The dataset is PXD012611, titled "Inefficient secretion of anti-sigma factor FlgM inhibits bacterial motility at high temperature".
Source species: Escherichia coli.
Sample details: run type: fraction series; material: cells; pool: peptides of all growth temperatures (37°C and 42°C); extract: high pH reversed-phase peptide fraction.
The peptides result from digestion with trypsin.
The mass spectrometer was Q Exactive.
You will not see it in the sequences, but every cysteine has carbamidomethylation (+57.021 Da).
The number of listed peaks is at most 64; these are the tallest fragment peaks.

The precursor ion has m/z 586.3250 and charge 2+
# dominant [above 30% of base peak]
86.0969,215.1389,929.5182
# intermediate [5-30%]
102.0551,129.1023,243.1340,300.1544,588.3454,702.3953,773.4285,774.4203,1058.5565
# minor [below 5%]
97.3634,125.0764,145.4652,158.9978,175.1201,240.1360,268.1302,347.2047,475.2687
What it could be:
- IEGVANLQATR (prob. 0.99)
Mods: none | Monoisotopic mass: 1170.6357 Da | Mass error: -0.2 ppm | Explained intensity: 88% | Bond coverage: 9 of 10 | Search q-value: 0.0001 | Protein: Putative N-acetylmannosamine-6-phosphate 2-epimerase (nanE, Q8X9G9) | Location: 52-62 | Measured neutral mass: 1170.635 Da
Marked peaks: 86.0969 -> immonium L/I | 102.0551 -> immonium E | 175.1201 -> y1 | 215.1389 -> a2 | 243.1340 -> b2 | 300.1544 -> b3 | 347.2047 -> y3 | 475.2687 -> y4 | 588.3454 -> y5 | 702.3953 -> y6 | 773.4285 -> y7 | 929.5182 -> y9 | 1058.5565 -> y10